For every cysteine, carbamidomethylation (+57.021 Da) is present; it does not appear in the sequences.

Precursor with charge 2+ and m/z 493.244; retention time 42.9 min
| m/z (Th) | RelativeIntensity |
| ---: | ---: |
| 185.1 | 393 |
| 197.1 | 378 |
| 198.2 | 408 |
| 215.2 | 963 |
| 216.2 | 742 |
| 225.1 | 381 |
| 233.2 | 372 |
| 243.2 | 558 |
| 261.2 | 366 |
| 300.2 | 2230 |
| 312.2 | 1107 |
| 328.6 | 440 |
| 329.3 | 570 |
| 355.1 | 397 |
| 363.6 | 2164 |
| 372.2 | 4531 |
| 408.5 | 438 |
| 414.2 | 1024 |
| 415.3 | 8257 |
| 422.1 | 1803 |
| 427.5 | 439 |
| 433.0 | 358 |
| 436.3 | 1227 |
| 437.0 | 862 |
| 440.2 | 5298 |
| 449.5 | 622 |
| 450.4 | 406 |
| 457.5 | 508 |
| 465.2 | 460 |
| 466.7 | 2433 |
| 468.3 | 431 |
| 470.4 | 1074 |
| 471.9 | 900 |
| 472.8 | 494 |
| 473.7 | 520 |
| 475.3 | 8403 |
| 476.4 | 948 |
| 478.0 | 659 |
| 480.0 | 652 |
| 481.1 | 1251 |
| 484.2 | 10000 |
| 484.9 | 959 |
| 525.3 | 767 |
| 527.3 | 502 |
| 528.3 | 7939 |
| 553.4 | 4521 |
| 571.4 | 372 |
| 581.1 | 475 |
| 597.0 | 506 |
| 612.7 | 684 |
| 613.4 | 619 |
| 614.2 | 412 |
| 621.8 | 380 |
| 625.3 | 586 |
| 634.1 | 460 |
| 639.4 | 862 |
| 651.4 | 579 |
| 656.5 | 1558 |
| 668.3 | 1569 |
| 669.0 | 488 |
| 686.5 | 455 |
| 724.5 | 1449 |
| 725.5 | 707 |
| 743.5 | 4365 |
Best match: ELSQLDDR[+10.0083], probability 0.99
Chemical formula: C33[13C]6H66N8[15N]4O17; Calculated mass: 984.4752 Da; Intensity explained: 57%; Bonds covered: 5 of 7; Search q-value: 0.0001; Observed mass: 984.473 Da; Residues whose order the peaks leave open: E1-L2, D7-R8
Peak assignments:
215.2 a2
225.1 b2-H2O
243.2 b2
300.2 y2
312.2 b3-H2O
372.2 y6++
415.3 y3
440.2 b4-H2O
484.2 p-H2O++
528.3 y4
553.4 b5-H2O
571.4 b5
639.4 y5-NH3
656.5 y5
668.3 b6-H2O
686.5 b6
743.5 y6

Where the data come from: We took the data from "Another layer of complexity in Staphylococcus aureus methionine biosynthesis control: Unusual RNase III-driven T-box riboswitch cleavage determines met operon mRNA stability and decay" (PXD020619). Biological source: Staphylococcus aureus subsp. aureus str. Newman. Proteolytic enzyme: trypsin. Precursor fragmentation: CID. Fragments were measured at unit resolution, so match them within 0.5 m/z.